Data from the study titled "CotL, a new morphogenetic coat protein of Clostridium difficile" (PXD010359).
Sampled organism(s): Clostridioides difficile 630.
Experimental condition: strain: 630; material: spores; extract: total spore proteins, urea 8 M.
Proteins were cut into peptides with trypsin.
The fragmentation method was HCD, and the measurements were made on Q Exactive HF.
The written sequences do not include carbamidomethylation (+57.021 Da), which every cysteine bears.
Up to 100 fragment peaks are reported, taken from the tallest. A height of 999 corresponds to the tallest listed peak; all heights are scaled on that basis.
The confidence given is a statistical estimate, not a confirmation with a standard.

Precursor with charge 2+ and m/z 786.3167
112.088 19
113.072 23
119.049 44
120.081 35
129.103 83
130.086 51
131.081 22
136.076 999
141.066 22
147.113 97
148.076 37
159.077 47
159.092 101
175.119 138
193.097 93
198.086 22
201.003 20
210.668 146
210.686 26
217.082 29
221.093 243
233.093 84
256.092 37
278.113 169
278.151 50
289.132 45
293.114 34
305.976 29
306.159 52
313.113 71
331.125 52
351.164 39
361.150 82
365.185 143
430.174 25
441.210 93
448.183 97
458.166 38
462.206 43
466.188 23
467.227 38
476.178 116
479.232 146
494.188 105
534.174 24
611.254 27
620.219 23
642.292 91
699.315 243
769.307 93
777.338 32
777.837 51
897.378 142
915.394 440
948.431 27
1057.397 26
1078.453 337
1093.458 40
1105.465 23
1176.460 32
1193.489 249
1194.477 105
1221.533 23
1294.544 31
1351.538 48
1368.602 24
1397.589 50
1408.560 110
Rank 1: YGGTDYESGYNSMK
How sure: 99%
Molecular formula: C67H94N16O26S
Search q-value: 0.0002
Protein: Transcriptional regulator, LacI family (ccpA, Q18AR8)
Position in protein: 220-233
Protein's organism: Clostridioides difficile
Observed mass: 1570.619 Da
Identified fragments:
ion	m/z
y1-H2O	129.103
y1-NH3	130.086
internal-GT-CO	131.081
immonium Y	136.076
internal-GT-H2O	141.066
y1	147.113
internal-GT	159.077
a2	193.097
internal-TD	217.082
b2	221.093
b3	278.113
y2	278.151
internal-YE	293.114
internal-GGTD	331.125
b4-H2O	361.150
y3	365.185
y4-NH3	462.206
b5-H2O	476.178
y4	479.232
b5	494.188
y5	642.292
y6	699.315
y7-NH3	769.307
y8-H2O	897.378
y8	915.394
y9	1078.453
y10-NH3	1176.460
y10	1193.489
y11	1294.544
y12	1351.538
y13	1408.560